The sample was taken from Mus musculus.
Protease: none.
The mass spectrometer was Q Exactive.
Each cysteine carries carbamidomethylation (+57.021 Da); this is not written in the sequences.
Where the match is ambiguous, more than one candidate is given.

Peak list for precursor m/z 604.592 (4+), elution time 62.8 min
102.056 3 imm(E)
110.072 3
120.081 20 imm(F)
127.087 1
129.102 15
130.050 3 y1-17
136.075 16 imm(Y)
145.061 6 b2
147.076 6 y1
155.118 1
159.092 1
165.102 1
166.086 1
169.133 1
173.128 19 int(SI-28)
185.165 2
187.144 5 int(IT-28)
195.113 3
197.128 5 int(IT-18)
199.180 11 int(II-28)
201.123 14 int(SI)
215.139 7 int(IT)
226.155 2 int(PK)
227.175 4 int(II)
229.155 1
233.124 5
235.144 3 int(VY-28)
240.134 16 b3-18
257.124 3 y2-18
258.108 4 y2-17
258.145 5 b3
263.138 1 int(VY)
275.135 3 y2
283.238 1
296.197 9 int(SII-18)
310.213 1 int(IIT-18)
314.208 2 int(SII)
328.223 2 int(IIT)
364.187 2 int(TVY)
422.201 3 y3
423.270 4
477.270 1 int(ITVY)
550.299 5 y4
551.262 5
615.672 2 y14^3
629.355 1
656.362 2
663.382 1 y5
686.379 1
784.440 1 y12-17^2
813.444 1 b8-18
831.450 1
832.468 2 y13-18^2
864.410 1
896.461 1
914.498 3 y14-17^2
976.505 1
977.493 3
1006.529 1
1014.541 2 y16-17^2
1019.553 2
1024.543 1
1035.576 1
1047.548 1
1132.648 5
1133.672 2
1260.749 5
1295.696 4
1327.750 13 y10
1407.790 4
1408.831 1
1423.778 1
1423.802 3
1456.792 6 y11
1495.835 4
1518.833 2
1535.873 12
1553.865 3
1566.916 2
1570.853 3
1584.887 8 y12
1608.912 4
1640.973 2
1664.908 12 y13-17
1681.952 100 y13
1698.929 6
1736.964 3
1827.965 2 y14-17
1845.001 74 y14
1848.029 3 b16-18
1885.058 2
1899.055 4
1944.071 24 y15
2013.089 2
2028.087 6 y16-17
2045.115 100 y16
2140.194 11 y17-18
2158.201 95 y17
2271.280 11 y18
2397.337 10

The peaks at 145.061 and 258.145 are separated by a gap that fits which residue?
Gap 113.084: leucine or isoleucine (L/I), residue mass 113.084.

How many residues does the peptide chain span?
20 amino acid residues.

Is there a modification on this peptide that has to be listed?
No.

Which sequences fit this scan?
GSIITVYPKEIRTFFIKFQQ, probability 99%

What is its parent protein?
Epididymis-specific alpha-mannosidase (Man2b2, O54782), residues 999 to 1018.

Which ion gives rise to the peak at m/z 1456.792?
m/z 1456.792: y11, the last 11 residues (EIRTFFIKFQQ), charge 1+.

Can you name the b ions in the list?
b2 and b3.